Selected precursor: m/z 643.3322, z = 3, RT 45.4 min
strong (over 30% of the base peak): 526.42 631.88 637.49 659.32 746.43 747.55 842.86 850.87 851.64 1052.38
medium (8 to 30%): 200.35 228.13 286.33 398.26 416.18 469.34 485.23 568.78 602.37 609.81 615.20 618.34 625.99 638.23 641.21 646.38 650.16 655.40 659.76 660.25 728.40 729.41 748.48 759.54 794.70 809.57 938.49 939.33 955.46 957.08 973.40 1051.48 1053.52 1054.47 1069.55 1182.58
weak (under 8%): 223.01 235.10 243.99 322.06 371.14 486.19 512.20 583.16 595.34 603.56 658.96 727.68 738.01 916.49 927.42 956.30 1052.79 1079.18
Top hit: QVIDRDVENLSGGELQR, 99%
Modified residues: none | Calculated mass: 1926.9759 Da | Error: -0.6 ppm | Explained intensity: 55% | Backbone bonds with an ion: 9 of 16 | Taxon: Arabidopsis thaliana | Measured neutral mass: 1926.975 Da | Stretches of unproven order: Q1-V2, D4-R5, D6-E8, G13-E14, L15-R17
Fragment matches:
416.18 y3
602.37 y5
659.32 y6
746.43 y7
973.40 y9
658.96 y12^2
794.70 y14^2
850.87 y15^2
228.13 b2
955.46 b8
1069.55 b9
1182.58 b10
398.26 y3-18
729.41 y7-17
595.34 b5-17
938.49 b8-17
469.34 b8-18^2
1051.48 b9-18
526.42 b9-18^2
637.49 precursor-18^3
603.56 y5+i
747.55 y7+i
939.33 b8-17+i
956.30 b8+i

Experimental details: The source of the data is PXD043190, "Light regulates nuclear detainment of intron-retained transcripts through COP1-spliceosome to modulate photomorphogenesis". The sample under study is from Arabidopsis thaliana. Conditions of this sample: genotype: DCS6 overexpression (YFP tag); treatment: immunoprecipitation bait DCS6 (YFP tag). Digestion was done with trypsin. For these measurements the instrument was Orbitrap Fusion and fragmentation was done by HCD. Fragment masses are of low resolution, good to about 0.5 m/z.